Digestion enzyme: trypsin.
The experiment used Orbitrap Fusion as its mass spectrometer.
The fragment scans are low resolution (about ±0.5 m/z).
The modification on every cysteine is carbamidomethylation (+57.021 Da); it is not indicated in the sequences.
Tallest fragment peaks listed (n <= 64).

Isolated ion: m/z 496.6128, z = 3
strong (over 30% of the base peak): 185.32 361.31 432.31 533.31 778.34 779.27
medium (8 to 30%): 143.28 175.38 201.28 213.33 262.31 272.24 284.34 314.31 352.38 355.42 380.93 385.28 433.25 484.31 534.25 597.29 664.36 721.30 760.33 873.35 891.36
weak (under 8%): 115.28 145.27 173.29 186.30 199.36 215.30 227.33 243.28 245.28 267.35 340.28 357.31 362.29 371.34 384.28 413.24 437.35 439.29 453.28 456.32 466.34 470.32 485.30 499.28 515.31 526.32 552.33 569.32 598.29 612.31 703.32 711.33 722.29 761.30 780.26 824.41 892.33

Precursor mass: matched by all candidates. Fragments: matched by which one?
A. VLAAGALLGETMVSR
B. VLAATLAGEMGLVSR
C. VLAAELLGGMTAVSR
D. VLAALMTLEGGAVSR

Answer: C
Per candidate, the matched b and y ions number 9 for A, 8 for B, 16 for C and 8 for D.

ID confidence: 99%
Peak identities:
mz,ion
175.38,y1
185.32,a2
213.33,b2
262.31,y2
284.34,b3
352.38,y7-18(2+)
355.42,b4
361.31,y3
362.29,y3 M+1
380.93,y8-18(2+)
384.28,b8(2+)
432.31,y4
433.25,y4 M+1
466.34,b5-18
484.31,b5
485.30,b5 M+1
515.31,y5-18
533.31,y5
534.25,y5 M+1
597.29,b6
598.29,b6 M+1
664.36,y6
721.30,y7
722.29,y7 M+1
778.34,y8
779.27,y8 M+1
824.41,b9
891.36,y9
892.33,y9 M+1